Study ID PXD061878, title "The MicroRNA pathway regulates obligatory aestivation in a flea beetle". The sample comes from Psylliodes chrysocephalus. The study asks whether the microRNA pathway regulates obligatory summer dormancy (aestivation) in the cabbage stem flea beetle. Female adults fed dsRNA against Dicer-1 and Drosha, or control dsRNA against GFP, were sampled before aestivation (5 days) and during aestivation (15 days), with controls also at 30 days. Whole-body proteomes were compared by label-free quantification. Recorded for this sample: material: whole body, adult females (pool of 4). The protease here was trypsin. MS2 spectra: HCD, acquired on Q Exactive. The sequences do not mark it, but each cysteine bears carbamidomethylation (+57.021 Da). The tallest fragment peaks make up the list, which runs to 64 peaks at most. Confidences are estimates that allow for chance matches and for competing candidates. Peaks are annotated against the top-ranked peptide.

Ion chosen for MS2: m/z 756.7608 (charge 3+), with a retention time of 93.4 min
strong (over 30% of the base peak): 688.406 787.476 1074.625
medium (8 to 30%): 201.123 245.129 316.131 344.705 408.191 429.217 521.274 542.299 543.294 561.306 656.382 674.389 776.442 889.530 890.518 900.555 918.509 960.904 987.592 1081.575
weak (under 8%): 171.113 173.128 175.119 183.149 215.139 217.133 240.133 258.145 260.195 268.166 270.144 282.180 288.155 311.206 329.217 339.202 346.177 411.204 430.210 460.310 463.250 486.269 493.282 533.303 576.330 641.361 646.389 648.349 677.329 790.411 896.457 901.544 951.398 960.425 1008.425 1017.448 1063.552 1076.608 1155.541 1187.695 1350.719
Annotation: 260.20 [y2]; 460.31 [y4]; 688.41 [y6]; 344.71 [y6++]; 787.48 [y7]; 900.56 [y8]; 987.59 [y9]; 1074.63 [y10]; 1187.70 [y11]; 171.11 [b2]; 258.15 [b3]; 561.31 [b6]; 674.39 [b7]; 918.51 [b9]; 1081.58 [b10]; 240.13 [b3-H2O]; 339.20 [b4-H2O]; 543.29 [b6-H2O]; 656.38 [b7-H2O]; 1063.55 [b10-H2O]; 1350.72 [b13-H2O]; 646.39 [a7]; 890.52 [a9]; 173.13 [int LS-CO]; 201.12 [int LS]; 217.13 [int PF-CO]; 245.13 [int PF]; 270.14 [int LSS-H2O]; 288.16 [int LSS]; 316.13 [int PMS]; 408.19 [int PFY]; 429.22 [int PMSL]; 521.27 [int IPFY]; 542.30 [int PMSLI]
Proposed sequence: IGSVGFIPFYLSSIVPMSLIK
Chance of being right: 99%
Elemental formula: C110H174N22O27S
Theoretical neutral mass: 2267.2639 Da
Mass error: -1.5 ppm
Backbone bonds with an ion: 13 of 20
Source protein: Very long-chain fatty acid transport protein (PSYICH_LOCUS1452, A0A9P0G527)
Protein positions: 395-415
Taxon: Psylliodes chrysocephalus
Neutral mass: 2267.261 Da